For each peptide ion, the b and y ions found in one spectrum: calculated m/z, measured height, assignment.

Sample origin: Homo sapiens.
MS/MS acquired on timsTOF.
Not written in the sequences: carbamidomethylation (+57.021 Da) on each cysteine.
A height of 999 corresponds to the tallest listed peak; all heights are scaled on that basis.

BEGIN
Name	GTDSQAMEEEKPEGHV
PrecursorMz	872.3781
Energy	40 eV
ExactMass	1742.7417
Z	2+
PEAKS
productMz=361.135; height=330; ann=b4 | productMz=489.194; height=446; ann=b5 | productMz=538.262; height=999; ann=y5 | productMz=560.231; height=574; ann=b6 | productMz=666.357; height=707; ann=y6 |
productMz=795.400; height=404; ann=y7 | productMz=820.314; height=425; ann=b8 | productMz=924.442; height=260; ann=y8 | productMz=949.357; height=446; ann=b9 | productMz=1053.485; height=234; ann=y9 |
productMz=1184.525; height=207; ann=y10 | productMz=1206.494; height=308; ann=b11 | productMz=1255.562; height=223; ann=y11 | productMz=1383.621; height=446; ann=y12 | productMz=1432.590; height=335; ann=b13
END

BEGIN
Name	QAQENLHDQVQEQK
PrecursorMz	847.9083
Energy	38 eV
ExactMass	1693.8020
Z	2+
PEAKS
productMz=275.171; height=468; ann=y2 | productMz=328.162; height=693; ann=b3 | productMz=404.214; height=531; ann=y3 | productMz=457.204; height=315; ann=b4 | productMz=532.273; height=351; ann=y4 |
productMz=571.247; height=999; ann=b5 | productMz=631.341; height=360; ann=y5 | productMz=759.400; height=261; ann=y6 | productMz=821.390; height=792; ann=b7 | productMz=874.427; height=972; ann=y7 |
productMz=936.417; height=450; ann=b8 | productMz=1011.485; height=648; ann=y8 | productMz=1064.476; height=729; ann=b9 | productMz=1124.569; height=747; ann=y9 | productMz=1163.544; height=639; ann=b10 |
productMz=1238.612; height=342; ann=y10 | productMz=1420.645; height=675; ann=b12
END

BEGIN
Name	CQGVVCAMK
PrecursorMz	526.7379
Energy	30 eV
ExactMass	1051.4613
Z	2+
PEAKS
productMz=278.153; height=128; ann=y2 | productMz=289.096; height=147; ann=b2 | productMz=346.118; height=387; ann=b3 | productMz=349.190; height=158; ann=y3 | productMz=445.186; height=90; ann=b4 |
productMz=509.221; height=197; ann=y4 | productMz=544.255; height=120; ann=b5 | productMz=608.289; height=603; ann=y5 | productMz=704.285; height=91; ann=b6 | productMz=707.358; height=150; ann=y6 |
productMz=764.379; height=999; ann=y7 | productMz=775.323; height=86; ann=b7 | productMz=892.438; height=123; ann=y8 | productMz=906.363; height=64; ann=b8
END

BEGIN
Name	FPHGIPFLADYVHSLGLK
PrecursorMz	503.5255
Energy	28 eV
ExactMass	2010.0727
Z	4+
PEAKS
productMz=325.176; height=516; ann=b6^2 | productMz=377.235; height=467; ann=y7^2 | productMz=382.187; height=223; ann=b3 | productMz=439.209; height=406; ann=b4 | productMz=490.771; height=500; ann=b9^2 |
productMz=516.280; height=227; ann=y9^2 | productMz=551.798; height=999; ann=y10^2 | productMz=552.293; height=418; ann=b5 | productMz=608.340; height=816; ann=y11^2 | productMz=649.346; height=85; ann=b6 |
productMz=654.393; height=296; ann=y6 | productMz=681.874; height=435; ann=y12^2 | productMz=753.462; height=349; ann=y7 | productMz=796.414; height=516; ann=b7 | productMz=916.525; height=292; ann=y8 |
productMz=1031.552; height=187; ann=y9 | productMz=1102.589; height=195; ann=y10
END

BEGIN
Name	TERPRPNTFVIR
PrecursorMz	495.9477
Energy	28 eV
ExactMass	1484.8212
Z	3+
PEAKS
productMz=288.203; height=472; ann=y2 | productMz=320.680; height=492; ann=b5^2 | productMz=387.199; height=300; ann=b3 | productMz=387.271; height=457; ann=y3 | productMz=423.745; height=484; ann=y7^2 |
productMz=476.752; height=281; ann=b8^2 | productMz=534.340; height=261; ann=y4 | productMz=550.286; height=152; ann=b9^2 | productMz=550.322; height=999; ann=y9^2 | productMz=599.820; height=816; ann=b10^2 |
productMz=635.388; height=265; ann=y5 | productMz=640.353; height=152; ann=b5 | productMz=656.362; height=823; ann=b11^2 | productMz=749.430; height=121; ann=y6 | productMz=846.483; height=234; ann=y7
END

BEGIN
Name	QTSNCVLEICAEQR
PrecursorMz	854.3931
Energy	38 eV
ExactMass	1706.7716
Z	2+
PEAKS
productMz=303.178; height=514; ann=y2 | productMz=317.146; height=304; ann=b3 | productMz=431.188; height=526; ann=b4 | productMz=432.220; height=339; ann=y3 | productMz=503.257; height=438; ann=y4 |
productMz=591.219; height=450; ann=b5 | productMz=663.288; height=929; ann=y5 | productMz=690.288; height=415; ann=b6 | productMz=776.372; height=719; ann=y6 | productMz=803.372; height=683; ann=b7 |
productMz=905.415; height=999; ann=y7 | productMz=932.414; height=280; ann=b8 | productMz=1018.499; height=555; ann=y8 | productMz=1045.498; height=210; ann=b9 | productMz=1117.567; height=327; ann=y9 |
productMz=1205.529; height=205; ann=b10 | productMz=1391.641; height=181; ann=y11 | productMz=1478.673; height=350; ann=y12
END

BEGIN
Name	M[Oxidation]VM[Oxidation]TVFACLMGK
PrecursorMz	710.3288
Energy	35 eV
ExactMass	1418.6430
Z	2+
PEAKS
productMz=247.111; height=159; ann=b2 | productMz=335.175; height=840; ann=y3 | productMz=394.146; height=729; ann=b3 | productMz=448.259; height=312; ann=y4 | productMz=495.194; height=883; ann=b4 |
productMz=594.263; height=465; ann=b5 | productMz=608.289; height=243; ann=y5 | productMz=679.327; height=999; ann=y6 | productMz=741.331; height=386; ann=b6 | productMz=812.368; height=344; ann=b7 |
productMz=826.395; height=962; ann=y7 | productMz=925.463; height=391; ann=y8 | productMz=1026.511; height=375; ann=y9 | productMz=1085.483; height=296; ann=b9 | productMz=1173.547; height=539; ann=y10
END

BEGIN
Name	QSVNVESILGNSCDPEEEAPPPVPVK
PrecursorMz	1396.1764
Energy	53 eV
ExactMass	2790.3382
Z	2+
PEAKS
productMz=343.234; height=419; ann=y3 | productMz=657.320; height=761; ann=b6 | productMz=733.461; height=286; ann=y7 | productMz=744.352; height=265; ann=b7 | productMz=804.498; height=496; ann=y8 |
productMz=970.520; height=629; ann=b9 | productMz=1027.542; height=363; ann=b10 | productMz=1062.583; height=531; ann=y10 | productMz=1288.678; height=259; ann=y12 | productMz=1388.647; height=999; ann=b13
END

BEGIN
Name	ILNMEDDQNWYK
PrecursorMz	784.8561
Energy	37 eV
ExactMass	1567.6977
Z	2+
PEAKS
productMz=227.175; height=646; ann=b2 | productMz=310.176; height=999; ann=y2 | productMz=341.218; height=639; ann=b3 | productMz=472.259; height=613; ann=b4 | productMz=496.255; height=413; ann=y3 |
productMz=601.301; height=306; ann=b5 | productMz=610.298; height=486; ann=y4 | productMz=716.328; height=273; ann=b6 | productMz=738.357; height=932; ann=y5 | productMz=831.355; height=433; ann=b7 |
productMz=853.384; height=280; ann=y6 | productMz=959.414; height=446; ann=b8 | productMz=968.411; height=493; ann=y7 | productMz=1073.457; height=373; ann=b9 | productMz=1097.453; height=480; ann=y8 |
productMz=1228.494; height=280; ann=y9 | productMz=1259.536; height=246; ann=b10 | productMz=1342.537; height=406; ann=y10 | productMz=1455.621; height=539; ann=y11
END

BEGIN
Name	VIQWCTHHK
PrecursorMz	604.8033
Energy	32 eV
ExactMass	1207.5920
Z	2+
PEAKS
productMz=284.172; height=999; ann=y2 | productMz=341.218; height=647; ann=b3 | productMz=421.231; height=616; ann=y3 | productMz=522.278; height=631; ann=y4 | productMz=682.309; height=703; ann=y5 |
productMz=687.328; height=344; ann=b5 | productMz=868.388; height=280; ann=y6 | productMz=996.447; height=480; ann=y7 | productMz=1109.531; height=320; ann=y8
END

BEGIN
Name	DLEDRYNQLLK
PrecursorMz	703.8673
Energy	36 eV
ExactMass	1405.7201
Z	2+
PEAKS
productMz=229.118; height=339; ann=b2 | productMz=260.197; height=660; ann=y2 | productMz=373.281; height=619; ann=y3 | productMz=501.340; height=999; ann=y4 | productMz=629.289; height=595; ann=b5 |
productMz=778.446; height=553; ann=y6 | productMz=792.352; height=355; ann=b6 | productMz=906.395; height=776; ann=b7 | productMz=1034.454; height=429; ann=b8 | productMz=1049.574; height=619; ann=y8 |
productMz=1147.538; height=429; ann=b9 | productMz=1260.622; height=619; ann=b10
END

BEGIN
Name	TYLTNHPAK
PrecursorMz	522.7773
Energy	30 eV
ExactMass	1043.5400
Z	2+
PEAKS
productMz=265.118; height=282; ann=b2 | productMz=315.203; height=285; ann=y3 | productMz=378.202; height=87; ann=b3 | productMz=452.262; height=270; ann=y4 | productMz=479.250; height=138; ann=b4 |
productMz=566.305; height=96; ann=y5 | productMz=667.352; height=783; ann=y6 | productMz=730.352; height=192; ann=b6 | productMz=780.436; height=999; ann=y7 | productMz=827.405; height=150; ann=b7 |
productMz=898.442; height=150; ann=b8 | productMz=943.500; height=156; ann=y8
END

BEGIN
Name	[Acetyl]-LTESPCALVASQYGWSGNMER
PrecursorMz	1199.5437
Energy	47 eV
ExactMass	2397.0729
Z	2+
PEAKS
productMz=304.162; height=706; ann=y2 | productMz=473.224; height=389; ann=b4 | productMz=606.266; height=611; ann=y5 | productMz=693.298; height=761; ann=y6 | productMz=730.308; height=626; ann=b6 |
productMz=801.345; height=507; ann=b7 | productMz=879.378; height=682; ann=y7 | productMz=914.429; height=690; ann=b8 | productMz=936.399; height=373; ann=y8 | productMz=1013.497; height=999; ann=b9 |
productMz=1084.534; height=349; ann=b10 | productMz=1099.463; height=896; ann=y9 | productMz=1227.521; height=848; ann=y10 | productMz=1314.553; height=563; ann=y11 | productMz=1385.590; height=516; ann=y12 |
productMz=1484.659; height=325; ann=y13 | productMz=1597.743; height=230; ann=y14
END